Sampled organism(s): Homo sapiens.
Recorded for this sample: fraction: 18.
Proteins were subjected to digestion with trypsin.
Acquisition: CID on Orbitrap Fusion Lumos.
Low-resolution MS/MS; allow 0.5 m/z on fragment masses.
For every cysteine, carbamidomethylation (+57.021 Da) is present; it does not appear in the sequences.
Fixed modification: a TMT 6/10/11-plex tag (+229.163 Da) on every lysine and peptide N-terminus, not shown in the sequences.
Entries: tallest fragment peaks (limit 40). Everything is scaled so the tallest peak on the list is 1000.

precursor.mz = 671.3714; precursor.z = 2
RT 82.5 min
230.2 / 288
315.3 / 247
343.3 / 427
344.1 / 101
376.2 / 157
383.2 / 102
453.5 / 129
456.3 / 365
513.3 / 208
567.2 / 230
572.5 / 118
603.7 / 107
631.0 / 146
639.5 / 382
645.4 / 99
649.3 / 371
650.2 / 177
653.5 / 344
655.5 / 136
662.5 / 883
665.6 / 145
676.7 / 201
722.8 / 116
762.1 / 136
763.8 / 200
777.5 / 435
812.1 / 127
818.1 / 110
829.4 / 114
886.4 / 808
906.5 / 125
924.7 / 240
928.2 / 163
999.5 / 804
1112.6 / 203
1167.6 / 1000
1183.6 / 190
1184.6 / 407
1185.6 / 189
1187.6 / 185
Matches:
- LIGYTFQDR	almost certain, 99%
Chemical formula: C59[13C]4H97N14[15N]O17
Calculated monoisotopic mass: 1340.7291 Da
Matched intensity: 50%
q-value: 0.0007
Species: Homo sapiens
Precursor neutral mass: 1340.728 Da
Order taken from the database: Y4-T5, F6-D8
Matched peaks:
| m/z | ion |
|---|---|
| 829.4 | y6 |
| 886.4 | y7 |
| 999.5 | y8 |
| 343.3 | b1 |
| 456.3 | b2 |
| 513.3 | b3 |
| 777.5 | b5 |
| 1167.6 | b8 |
| 906.5 | b6-H2O |
| 315.3 | a1 |
| 662.5 | precursor-H2O++ |